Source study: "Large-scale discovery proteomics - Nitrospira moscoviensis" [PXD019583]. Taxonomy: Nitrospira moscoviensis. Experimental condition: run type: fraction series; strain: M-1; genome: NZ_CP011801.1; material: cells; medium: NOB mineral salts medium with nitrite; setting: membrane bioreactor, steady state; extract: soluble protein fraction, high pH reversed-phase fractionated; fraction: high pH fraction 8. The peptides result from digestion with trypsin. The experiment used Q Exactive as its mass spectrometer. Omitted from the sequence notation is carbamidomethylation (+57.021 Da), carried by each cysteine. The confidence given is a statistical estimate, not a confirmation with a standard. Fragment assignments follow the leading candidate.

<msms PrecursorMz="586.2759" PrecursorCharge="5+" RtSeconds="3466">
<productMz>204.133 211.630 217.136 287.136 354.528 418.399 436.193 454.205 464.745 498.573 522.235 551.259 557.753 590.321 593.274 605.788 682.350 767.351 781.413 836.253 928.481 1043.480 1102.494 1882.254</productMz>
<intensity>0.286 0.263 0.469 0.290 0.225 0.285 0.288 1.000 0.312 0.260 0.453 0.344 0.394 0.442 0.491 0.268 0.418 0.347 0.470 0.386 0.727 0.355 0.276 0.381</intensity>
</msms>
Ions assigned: 454.205 -> b4; 593.274 -> y11++; 522.235 -> y9++; 557.753 -> y10++; 1043.480 -> y9; 551.259 -> b5; 287.136 -> internal SAAG; 436.193 -> b4-H2O
Sequence: THTNPLSFM[+15.9949]PSAAGVGSAAAFGHSAEHMK
Certainty: tentative, 60%
Measured neutral mass: 2926.343 Da